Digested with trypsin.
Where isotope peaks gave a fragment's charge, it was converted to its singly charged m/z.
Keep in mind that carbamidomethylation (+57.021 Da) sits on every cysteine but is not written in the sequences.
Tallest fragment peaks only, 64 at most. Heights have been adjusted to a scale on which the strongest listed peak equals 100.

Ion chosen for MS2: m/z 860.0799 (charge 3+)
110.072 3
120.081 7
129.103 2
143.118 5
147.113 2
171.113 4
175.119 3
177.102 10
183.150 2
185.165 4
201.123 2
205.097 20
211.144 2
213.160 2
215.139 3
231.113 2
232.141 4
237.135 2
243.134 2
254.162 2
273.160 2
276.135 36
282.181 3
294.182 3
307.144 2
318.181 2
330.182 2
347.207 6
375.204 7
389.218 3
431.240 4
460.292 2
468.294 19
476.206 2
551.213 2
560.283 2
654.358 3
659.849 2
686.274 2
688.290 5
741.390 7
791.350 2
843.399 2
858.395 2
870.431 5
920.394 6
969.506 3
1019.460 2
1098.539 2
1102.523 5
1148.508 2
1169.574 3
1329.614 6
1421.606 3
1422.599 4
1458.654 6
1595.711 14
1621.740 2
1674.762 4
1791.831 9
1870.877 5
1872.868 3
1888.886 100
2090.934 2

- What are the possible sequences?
  GFAVLSDPPVHECAEVESGEPRPV
Assignment confidence: 99%
Not ruled out: none

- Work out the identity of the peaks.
  110.072 (imm. H); 120.081 (imm. F); 143.118 (internal-AV-28); 171.113 (internal-AV); 177.102 (a2); 185.165 (internal-VL-28); 201.123 (internal-LS); 205.097 (b2); 213.160 (internal-VL); 215.139 (y2); 237.135 (internal-VH); 254.162 (internal-PR); 276.135 (b3); 294.182 (internal-PPV); 318.181 (internal-FAV); 347.207 (a4); 375.204 (b4); 431.240 (internal-PPVH); 468.294 (y4); 560.283 (internal-PPVHE); 654.358 (y6); 741.390 (y7); 870.431 (y8); 969.506 (y9); 1098.539 (y10); 1102.523 (y20(2+)); 1169.574 (y11); 1329.614 (y12); 1458.654 (y13); 1595.711 (y14); 1791.831 (y16); 1870.877 (y17-18); 1888.886 (y17); 2090.934 (y19)

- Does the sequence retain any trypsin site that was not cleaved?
  Missed sites: 0.

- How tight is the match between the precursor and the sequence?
  We calculate m/z 860.0796, so the error is +0.4 ppm.

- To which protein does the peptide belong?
  Fatty acid synthase (SFRICE_016610, A0A2H1WN88, Spodoptera frugiperda), residues 545 to 568 (other genes whose proteins hold it: 1).